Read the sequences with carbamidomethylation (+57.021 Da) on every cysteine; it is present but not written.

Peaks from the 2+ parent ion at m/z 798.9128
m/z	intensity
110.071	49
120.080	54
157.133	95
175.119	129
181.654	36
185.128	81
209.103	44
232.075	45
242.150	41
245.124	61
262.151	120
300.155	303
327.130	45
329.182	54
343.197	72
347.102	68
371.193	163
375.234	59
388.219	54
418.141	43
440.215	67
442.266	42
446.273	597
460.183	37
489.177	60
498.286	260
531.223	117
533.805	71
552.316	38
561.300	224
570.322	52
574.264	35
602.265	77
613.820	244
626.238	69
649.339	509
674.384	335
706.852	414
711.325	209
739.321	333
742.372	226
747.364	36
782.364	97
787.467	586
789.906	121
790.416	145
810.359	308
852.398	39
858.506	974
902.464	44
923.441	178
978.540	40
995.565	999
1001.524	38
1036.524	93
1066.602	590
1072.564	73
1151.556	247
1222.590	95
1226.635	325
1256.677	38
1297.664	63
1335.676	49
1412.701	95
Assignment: LADACAHALLDAISR
How sure: 99%
Could also be: none in contention
PTMs: only the fixed ones; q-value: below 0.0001; Protein: Probable transcriptional regulatory protein (Probably TetR-family) (Rv3295, P96900); Position in protein: 190-204; Species: Mycobacterium tuberculosis
What each peak is: H immonium 110.07 | a2 157.13 | y1 175.12 | b2 185.13 | int. AH 209.10 | int. AC 232.08 | y2-NH3 245.12 | y2 262.15 | b3 300.16 | a4 343.20 | int. DAC 347.10 | b4 371.19 | y3 375.23 | int. ADAC 418.14 | y4 446.27 | y9++ 498.29 | b5 531.22 | y10++ 533.81 | y5 561.30 | a6 574.26 | b6 602.27 | y11++ 613.82 | y12++ 649.34 | y6 674.38 | y13++ 706.85 | a7 711.33 | b7 739.32 | y14++ 742.37 | a8 782.36 | y7 787.47 | p-H2O++ 789.91 | b8 810.36 | y8 858.51 | b9 923.44 | y9-NH3 978.54 | y9 995.57 | b10 1036.52 | y10 1066.60 | b11 1151.56 | b12 1222.59 | y11 1226.64 | y12 1297.66 | b13 1335.68 | y13 1412.70

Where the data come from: Material from Mycobacterium tuberculosis H37Rv was analysed. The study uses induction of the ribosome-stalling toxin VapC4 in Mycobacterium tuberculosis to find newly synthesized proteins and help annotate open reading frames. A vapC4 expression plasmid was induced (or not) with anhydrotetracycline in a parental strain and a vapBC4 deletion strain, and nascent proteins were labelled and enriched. Digestion of the proteins employed trypsin. Measurements were performed with Orbitrap Eclipse as the instrument.